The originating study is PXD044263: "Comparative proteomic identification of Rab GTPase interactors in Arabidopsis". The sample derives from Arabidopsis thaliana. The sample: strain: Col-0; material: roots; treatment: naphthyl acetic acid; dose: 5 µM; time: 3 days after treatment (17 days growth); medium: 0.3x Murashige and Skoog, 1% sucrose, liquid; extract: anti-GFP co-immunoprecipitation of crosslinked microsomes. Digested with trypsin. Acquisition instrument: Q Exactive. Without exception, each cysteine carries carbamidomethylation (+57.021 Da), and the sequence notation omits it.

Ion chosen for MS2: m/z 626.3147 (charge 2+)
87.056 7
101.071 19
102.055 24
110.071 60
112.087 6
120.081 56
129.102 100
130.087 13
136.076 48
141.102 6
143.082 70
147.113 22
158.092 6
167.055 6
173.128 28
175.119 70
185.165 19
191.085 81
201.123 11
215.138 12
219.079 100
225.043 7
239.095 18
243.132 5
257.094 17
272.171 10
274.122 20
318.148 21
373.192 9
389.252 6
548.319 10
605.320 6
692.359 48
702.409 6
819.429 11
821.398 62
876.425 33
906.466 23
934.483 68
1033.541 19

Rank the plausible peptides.
SMVLESSETLR, 99%

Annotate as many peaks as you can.
175.12 = y1, 389.25 = y3, 605.32 = y5, 692.36 = y6, 821.40 = y7, 934.48 = y8, 219.08 = b2, 318.15 = b3, 158.09 = y1-17, 191.09 = a2, 215.14 = TL internal, 243.13 = LE internal, 102.06 = imm. E, 112.09 = imm. R-17

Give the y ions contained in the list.
y1, y3, y5, y6, y7 and y8.

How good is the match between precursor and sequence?
Calculated m/z: 626.3161; error: -2.2 ppm.